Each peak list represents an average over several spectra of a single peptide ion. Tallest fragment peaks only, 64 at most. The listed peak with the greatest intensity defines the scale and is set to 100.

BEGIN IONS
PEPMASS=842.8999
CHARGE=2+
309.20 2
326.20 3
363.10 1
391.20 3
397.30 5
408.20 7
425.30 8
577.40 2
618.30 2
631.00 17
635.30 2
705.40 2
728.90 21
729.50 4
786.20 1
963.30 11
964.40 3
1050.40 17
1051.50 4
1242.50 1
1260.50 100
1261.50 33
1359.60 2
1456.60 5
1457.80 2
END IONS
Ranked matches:
* NNPVPISPSSDTWDR (prob. 99%)
Source protein: Acetyl-CoA carboxylase (cut6, P78820)
Residues: 1856-1870
Protein's organism: Schizosaccharomyces pombe
Fragment assignments: 309.20 = b(3)-NH3 | 326.20 = b(3) | 397.30 = a(4) | 408.20 = b(4)-NH3 | 425.30 = b(4) | 618.30 = b(6)-NH3 | 631.00 = y(11)²⁺ | 635.30 = b(6) | 705.40 = b(7)-NH3 | 728.90 = y(13)²⁺ | 963.30 = y(8) | 964.40 = y(8) M+1 | 1050.40 = y(9) | 1051.50 = y(9) M+1 | 1242.50 = y(11)-H2O | 1260.50 = y(11) | 1261.50 = y(11) M+1 | 1359.60 = y(12) | 1456.60 = y(13)

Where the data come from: Material from Schizosaccharomyces pombe was analysed. Which fragmentation method? CID. Fragment m/z values are accurate only to about 0.5.